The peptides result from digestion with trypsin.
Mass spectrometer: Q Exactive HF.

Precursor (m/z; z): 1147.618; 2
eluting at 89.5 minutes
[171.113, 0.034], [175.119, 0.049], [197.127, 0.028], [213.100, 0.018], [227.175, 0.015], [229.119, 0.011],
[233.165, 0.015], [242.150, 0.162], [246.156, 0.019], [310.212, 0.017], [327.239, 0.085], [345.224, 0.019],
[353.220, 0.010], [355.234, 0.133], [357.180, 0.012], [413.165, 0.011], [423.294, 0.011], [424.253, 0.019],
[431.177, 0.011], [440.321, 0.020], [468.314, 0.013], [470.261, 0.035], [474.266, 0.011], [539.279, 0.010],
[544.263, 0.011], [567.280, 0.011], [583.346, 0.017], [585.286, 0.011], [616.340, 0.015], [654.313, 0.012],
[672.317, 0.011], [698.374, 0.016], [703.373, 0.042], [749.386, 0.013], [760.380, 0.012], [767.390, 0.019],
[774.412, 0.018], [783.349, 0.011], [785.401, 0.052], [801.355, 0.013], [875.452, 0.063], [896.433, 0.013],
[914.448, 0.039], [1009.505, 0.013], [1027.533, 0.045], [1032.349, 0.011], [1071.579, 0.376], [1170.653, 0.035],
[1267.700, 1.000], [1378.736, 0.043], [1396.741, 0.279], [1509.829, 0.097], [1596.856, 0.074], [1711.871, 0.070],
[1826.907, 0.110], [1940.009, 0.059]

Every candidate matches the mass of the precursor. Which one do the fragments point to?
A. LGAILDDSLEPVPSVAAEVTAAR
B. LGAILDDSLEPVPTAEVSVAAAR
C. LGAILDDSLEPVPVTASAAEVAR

It is C, LGAILDDSLEPVPVTASAAEVAR.

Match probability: 0.99
Annotation:
171.113  b(2)
175.119  y(1)
197.127  PV internal
227.175  IL internal
229.119  LD internal
242.150  b(3)
246.156  y(2)
327.239  a(4)
345.224  y(3)
355.234  b(4)
431.177  LDDS internal
440.321  a(5)
468.314  b(5)
474.266  y(4)
583.346  b(6)
616.340  y(6)
698.374  b(7)
703.373  y(7)
767.390  b(8)-H2O
774.412  y(8)
785.401  b(8)
875.452  y(9)
1027.533  b(10)
1071.579  y(11)
1170.653  y(12)
1267.700  y(13)
1378.736  y(14)-H2O
1396.741  y(14)
1509.829  y(15)
1596.856  y(16)
1711.871  y(17)
1826.907  y(18)
1940.009  y(19)